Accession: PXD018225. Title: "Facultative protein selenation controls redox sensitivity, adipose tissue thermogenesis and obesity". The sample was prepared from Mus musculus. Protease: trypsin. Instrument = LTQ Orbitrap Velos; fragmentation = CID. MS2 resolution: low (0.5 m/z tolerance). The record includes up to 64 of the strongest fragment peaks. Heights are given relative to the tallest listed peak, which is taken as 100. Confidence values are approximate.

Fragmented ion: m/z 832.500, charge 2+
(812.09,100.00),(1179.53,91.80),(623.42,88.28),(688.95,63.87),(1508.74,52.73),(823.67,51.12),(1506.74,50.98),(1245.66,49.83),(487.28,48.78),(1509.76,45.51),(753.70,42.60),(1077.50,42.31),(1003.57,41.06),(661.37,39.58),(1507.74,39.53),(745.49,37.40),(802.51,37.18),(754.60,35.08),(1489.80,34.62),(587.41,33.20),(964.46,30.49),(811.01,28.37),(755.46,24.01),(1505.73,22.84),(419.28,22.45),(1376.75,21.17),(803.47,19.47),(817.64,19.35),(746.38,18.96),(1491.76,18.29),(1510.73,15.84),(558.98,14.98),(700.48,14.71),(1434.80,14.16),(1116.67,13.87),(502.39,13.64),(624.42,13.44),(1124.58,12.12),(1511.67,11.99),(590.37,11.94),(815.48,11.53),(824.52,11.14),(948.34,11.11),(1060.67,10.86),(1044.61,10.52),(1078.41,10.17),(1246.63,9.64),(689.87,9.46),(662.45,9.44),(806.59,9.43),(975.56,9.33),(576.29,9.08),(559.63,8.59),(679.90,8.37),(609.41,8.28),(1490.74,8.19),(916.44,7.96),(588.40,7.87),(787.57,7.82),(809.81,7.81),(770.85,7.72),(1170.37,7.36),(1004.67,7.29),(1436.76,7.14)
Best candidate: [TMT6plex]-K[TMT6plex]ISSELEMLR (firm, 99%)
PTMs: a TMT 6/10/11-plex tag on the N-terminus and a TMT 6/10/11-plex tag on K1
Molecular formula: C67[13C]8H132N16[15N]2O21S
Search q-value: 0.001
Source protein: Leucine zipper protein 1 (Luzp1, Q8R4U7)
Residues: 150-159
Organism: Mus musculus
Precursor neutral mass: 1662.985 Da
Labelled peaks: y3+ = 419.28 | b5++ = 502.39 | b6++ = 558.98 | b1+ = 587.41 | b1+ 13C = 588.40 | b7++ = 623.42 | y5+ = 661.37 | y5+ 13C = 662.45 | b8++ = 688.95 | b2+ = 700.48 | b9++ = 745.49 | b3+ = 787.57 | prec-H2O++ = 823.67 | y8+ = 964.46 | a5+ = 975.56 | b5+ = 1003.57 | b5+ 13C = 1004.67 | y9+ = 1077.50 | y9+ 13C = 1078.41 | b6+ = 1116.67 | b7+ = 1245.66 | b7+ 13C = 1246.63 | b8+ = 1376.75 | b9+ = 1489.80 | b9+ 13C = 1490.74